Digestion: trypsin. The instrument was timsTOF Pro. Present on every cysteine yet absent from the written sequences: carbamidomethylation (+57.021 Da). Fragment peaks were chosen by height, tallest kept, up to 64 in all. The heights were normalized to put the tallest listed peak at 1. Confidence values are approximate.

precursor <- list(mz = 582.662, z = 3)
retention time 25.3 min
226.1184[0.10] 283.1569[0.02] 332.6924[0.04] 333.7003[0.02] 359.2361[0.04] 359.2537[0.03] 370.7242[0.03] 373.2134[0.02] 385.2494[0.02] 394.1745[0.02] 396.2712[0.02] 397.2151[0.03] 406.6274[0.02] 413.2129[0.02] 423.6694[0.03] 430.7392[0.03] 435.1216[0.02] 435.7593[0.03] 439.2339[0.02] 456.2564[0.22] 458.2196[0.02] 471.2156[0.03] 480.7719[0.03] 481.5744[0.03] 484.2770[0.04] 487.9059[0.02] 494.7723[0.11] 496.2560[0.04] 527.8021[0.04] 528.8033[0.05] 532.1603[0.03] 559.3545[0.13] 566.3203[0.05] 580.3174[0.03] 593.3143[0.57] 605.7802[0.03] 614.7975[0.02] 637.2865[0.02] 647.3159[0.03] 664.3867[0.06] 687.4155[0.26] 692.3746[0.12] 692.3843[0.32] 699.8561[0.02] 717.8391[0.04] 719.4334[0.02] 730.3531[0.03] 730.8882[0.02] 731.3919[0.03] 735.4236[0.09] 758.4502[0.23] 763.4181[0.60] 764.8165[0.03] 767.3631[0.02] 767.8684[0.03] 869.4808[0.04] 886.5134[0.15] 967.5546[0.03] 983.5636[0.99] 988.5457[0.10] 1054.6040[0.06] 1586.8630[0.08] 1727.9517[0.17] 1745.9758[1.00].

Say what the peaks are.
y3 (359.2361); y5 (559.3545); y6 (687.4155); y7 (758.4502); y8 (886.5134); y9 (983.5636); y10 (1054.6040); y10++ (527.8021); b4 (456.2564); b5 (593.3143); b6 (692.3843); b7 (763.4181); b8++ (430.7392); b9 (988.5457); b9++ (494.7723); y7-H2O++ (370.7242); y8-NH3 (869.4808); b4-NH3 (439.2339); b7-H2O++ (373.2134); a6 (664.3867); a7 (735.4236); p (1745.9758); int PQ (226.1184)

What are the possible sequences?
{"RAIDHVAPQAQTVALR": "confident"}

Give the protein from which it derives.
Uncharacterized protein (CCNA_02091, A0A0H3C8X9), residues 109 to 124.

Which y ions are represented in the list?
y3, y5, y6, y7, y8, y9 and y10.

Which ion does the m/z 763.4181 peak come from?
m/z 763.4181 is assigned as b7, that is, the first 7 residues (RAIDHVA), charge 1+.

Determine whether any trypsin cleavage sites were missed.
n = 1; after R1.